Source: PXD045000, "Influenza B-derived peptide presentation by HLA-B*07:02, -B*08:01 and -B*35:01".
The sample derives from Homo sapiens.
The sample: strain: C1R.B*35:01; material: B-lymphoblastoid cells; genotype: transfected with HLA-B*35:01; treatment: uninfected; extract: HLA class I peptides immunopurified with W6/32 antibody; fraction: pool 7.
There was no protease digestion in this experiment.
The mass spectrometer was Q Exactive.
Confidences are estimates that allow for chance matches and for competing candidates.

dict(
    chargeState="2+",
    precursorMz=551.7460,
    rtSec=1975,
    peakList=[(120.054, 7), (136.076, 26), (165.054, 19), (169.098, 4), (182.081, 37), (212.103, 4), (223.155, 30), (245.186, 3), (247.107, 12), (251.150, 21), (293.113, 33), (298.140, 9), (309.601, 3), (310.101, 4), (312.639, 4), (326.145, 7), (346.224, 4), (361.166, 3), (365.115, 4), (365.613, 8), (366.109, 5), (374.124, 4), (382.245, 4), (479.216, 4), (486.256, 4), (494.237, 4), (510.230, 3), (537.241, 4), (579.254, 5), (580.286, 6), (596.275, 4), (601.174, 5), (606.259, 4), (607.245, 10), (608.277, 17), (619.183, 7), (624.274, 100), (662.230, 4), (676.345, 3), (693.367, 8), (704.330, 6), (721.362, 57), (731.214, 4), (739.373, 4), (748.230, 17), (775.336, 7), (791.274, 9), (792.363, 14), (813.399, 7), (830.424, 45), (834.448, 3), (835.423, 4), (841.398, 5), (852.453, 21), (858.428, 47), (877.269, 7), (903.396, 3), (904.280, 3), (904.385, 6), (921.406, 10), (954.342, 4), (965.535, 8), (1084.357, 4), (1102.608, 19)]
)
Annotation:
y1	182.081
y4	479.216
b5	510.230
b6	624.274
b8	792.363
b9	921.406
y2-H2O	293.113
b6-H2O	606.259
b6-NH3	607.245
b8-NH3	775.336
b9-H2O	903.396
b9-NH3	904.385
a6	596.275
int. PAE	298.140
int. NPN	326.145
int. PNNPA	494.237
int. PNPNN	537.241
immonium Y	136.076
Suggested sequence: SPNPNNPAEY (probable, 90%)
Chemical formula: C47H67N13O18 | Calculated monoisotopic mass: 1101.4727 Da | Precursor error: +4.3 ppm | Explained intensity: 38% | Protein match: Zinc finger FYVE domain-containing protein 9 (ZFYVE9, O95405) | Organism: Homo sapiens | Residues the ladder does not order: S1-N5, P7-A8
Looks chimeric with: HIIENNHIL [z=2] - y2 245.186, b2 251.150, y3 382.245, b6 721.362, y6 739.373, y7 852.453, y8 965.535